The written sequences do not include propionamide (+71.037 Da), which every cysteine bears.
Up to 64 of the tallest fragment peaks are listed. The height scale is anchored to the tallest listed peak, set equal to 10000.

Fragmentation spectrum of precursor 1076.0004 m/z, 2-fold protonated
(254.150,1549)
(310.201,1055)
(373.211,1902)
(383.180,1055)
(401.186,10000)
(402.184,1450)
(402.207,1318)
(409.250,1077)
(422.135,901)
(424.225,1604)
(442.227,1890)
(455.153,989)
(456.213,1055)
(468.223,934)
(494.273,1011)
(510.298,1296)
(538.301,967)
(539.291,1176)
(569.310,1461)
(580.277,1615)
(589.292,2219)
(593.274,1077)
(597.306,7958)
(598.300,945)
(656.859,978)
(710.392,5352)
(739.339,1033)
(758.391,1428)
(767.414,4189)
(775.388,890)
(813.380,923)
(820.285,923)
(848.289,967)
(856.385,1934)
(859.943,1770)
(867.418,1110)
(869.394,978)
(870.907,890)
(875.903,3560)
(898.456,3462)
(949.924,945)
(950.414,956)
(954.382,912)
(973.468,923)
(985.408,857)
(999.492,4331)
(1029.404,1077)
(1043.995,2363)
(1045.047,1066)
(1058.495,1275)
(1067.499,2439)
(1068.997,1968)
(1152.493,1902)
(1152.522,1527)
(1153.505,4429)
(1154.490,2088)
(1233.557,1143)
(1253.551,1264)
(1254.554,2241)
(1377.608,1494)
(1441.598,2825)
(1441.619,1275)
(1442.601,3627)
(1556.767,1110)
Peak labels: 401.19 = b(3)+, 597.31 = b(5)+, 710.39 = b(6)+, 999.49 = b(9)+, 767.41 = b(7)+, 875.90 = y(16)++, 898.46 = b(8)+, 1067.50 = precursor-NH3++, 1152.49 = y(10)+, 580.28 = b(5)-NH3+, 569.31 = a(5)+, 1441.62 = y(13)+, 1253.55 = y(11)+, 383.18 = b(3)-H2O+, 869.39 = y(7)+
Top hit: (+27.99)-LQMPVLGMTPADDFCQGTK
P(correct): 40%

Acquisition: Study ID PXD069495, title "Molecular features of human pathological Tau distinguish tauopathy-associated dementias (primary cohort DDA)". The sample derives from Homo sapiens. Conditions of this sample: material: cerebral cortex; clinical group: chronic traumatic encephalopathy; extract: sarkosyl-insoluble fraction. Digested with trypsin. Data were collected on timsTOF Pro.